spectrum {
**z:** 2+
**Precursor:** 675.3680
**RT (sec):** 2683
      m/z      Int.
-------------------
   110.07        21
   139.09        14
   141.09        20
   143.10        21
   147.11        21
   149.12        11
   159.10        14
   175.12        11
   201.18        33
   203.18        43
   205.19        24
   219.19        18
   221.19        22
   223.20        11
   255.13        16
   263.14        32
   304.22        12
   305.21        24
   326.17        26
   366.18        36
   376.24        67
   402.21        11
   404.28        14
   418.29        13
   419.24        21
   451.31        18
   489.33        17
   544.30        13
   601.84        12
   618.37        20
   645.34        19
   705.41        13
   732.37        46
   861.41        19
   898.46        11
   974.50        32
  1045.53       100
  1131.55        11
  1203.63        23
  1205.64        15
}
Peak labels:
- y2, 263.14
- b1, 376.24
- y3-NH3, 402.21
- y3, 419.24
- b2, 489.33
- b7++, 544.30
- b3, 618.37
- y5, 645.34
- b4, 705.41
- y6, 732.37
- y7, 861.41
- y8, 974.50
Best match: [iTRAQ8plex]-ALESPERPF
Est. probability: 99%
Modified residues: an iTRAQ 8-plex tag on the N-terminus
Monoisotopic mass: 1348.7294 Da
Precursor mass error: -5.9 ppm
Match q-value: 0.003
Observed mass: 1348.721 Da
Peptide ends: one end was not made by the enzyme
Stretches of unproven order: P5-E6, P8-F9

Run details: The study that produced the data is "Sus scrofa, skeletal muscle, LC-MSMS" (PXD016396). Species sampled: Sus scrofa domesticus. Sample details: run type: fraction series; strain: Duroc x Landrace x Large White crossbred; material: longissimus dorsi skeletal muscle; multiplexed diets: control (1.31% lysine), lysine deficiency (0.83% lysine), lysine rescue, pooled reference; fraction: 12. The proteins were cleaved with trypsin. Which instrument and fragmentation? Orbitrap Fusion and HCD.